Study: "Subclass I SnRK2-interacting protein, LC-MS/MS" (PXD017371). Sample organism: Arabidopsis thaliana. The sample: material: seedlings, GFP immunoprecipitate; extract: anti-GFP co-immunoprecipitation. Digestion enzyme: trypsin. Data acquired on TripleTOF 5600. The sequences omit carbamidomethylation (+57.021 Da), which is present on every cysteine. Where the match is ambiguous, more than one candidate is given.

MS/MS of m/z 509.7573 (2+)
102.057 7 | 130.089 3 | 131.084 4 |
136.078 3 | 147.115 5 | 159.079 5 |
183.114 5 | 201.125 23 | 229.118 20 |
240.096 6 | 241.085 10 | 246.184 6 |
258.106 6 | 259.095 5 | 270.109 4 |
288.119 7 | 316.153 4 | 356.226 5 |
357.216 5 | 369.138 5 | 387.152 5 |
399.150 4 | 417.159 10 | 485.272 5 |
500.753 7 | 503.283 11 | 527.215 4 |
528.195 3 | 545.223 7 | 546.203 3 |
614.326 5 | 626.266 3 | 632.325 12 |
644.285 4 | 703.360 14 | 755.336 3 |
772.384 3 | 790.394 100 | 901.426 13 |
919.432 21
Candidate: VESAEEQVK (confident, 99%)
PTMs: none; Formula: C42H71N11O18; Calculated monoisotopic mass: 1017.4979 Da; Precursor mass error: +2.2 ppm; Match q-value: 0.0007; Neutral mass: 1017.500 Da
Identified fragments:
790.39 y7
201.13 a2
919.43 y8
229.12 b2
703.36 y6
901.43 y8-18
632.33 y5
503.28 y4
417.16 internal ESAE
288.12 internal ESA
500.75 p-18^2+
240.10 internal EQ-18
258.11 internal EQ
246.18 y2
357.22 y3-17
485.27 y4-18
387.15 internal EEQ
259.10 internal EE
356.23 y3-18
369.14 internal EEQ-18
614.33 y5-18
147.12 y1
316.15 b3
270.11 internal ESA-18
772.38 y7-18